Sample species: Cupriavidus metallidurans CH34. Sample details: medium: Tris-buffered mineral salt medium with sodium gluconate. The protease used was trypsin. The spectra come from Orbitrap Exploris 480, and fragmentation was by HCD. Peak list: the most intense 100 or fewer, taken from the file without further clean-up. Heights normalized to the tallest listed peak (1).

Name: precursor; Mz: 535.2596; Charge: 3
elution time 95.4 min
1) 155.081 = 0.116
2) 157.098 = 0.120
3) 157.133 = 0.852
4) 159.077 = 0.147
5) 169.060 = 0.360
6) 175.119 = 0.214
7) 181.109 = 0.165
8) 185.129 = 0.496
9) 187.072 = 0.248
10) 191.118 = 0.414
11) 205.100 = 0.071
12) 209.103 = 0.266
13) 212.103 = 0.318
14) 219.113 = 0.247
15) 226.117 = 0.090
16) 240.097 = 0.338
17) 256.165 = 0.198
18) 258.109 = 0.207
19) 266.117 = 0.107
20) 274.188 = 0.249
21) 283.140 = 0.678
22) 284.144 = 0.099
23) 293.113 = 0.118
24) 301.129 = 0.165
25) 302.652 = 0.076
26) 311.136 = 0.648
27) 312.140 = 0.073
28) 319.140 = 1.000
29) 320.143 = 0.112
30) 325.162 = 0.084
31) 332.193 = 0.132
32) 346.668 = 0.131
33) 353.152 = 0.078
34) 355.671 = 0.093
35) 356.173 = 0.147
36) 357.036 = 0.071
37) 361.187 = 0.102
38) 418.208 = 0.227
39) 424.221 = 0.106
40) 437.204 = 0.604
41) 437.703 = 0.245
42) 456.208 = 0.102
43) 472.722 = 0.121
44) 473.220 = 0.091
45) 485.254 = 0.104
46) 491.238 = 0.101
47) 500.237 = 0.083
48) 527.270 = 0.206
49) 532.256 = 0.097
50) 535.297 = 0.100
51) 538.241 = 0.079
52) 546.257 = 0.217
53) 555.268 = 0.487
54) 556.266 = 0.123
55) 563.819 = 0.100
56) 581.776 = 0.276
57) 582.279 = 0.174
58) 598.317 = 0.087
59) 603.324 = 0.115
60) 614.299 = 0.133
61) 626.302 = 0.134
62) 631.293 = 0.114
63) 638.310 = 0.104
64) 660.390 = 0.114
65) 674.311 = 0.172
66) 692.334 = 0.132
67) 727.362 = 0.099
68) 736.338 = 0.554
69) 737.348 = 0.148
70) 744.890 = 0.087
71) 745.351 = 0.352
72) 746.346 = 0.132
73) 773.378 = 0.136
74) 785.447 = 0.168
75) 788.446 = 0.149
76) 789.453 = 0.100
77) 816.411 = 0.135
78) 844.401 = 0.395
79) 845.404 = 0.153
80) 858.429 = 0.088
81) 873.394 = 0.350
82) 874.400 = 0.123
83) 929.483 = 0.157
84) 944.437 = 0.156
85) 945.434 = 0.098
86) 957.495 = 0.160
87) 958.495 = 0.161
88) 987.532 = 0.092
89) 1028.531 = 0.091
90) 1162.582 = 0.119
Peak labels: 319.14 y2+ +HY, 418.21 y3+ +V, 532.26 y4+ +N, 736.34 y6+ +GF, 873.39 y7+ +H, 437.20 y7++, 944.44 y8+ +A, 472.72 y8++, 546.26 y9++ +F, 581.78 y10++ +A, 638.31 y11++ +L, 187.07 b2+ +EG, 258.11 b3+ +A, 301.13 y2-H2O+, 169.06 b2-H2O+, 240.10 b3-H2O+, 311.14 b4-H2O+, 424.22 b5-H2O+, 159.08 a2+, 256.17 AAL internal, 356.17 FAH internal, 361.19 FNV internal, 312.14 b4-H2O+ isotope, 320.14 y2+ isotope, 437.70 y7++ isotope, 473.22 y8++ isotope, 582.28 y10++ isotope, 737.35 y6+ isotope, 874.40 y7+ isotope, 945.43 y8+ isotope
Peptide: EGAALAFAHGFNVHY (confidence 0.99)
Modified residues: none | Elemental formula: C75H102N20O20 | Theoretical neutral mass: 1602.7579 Da | Organism: Cupriavidus metallidurans | Peptide ends: one end was not made by the enzyme | Order taken from the database: E1-G2, G10-F11, H14-Y15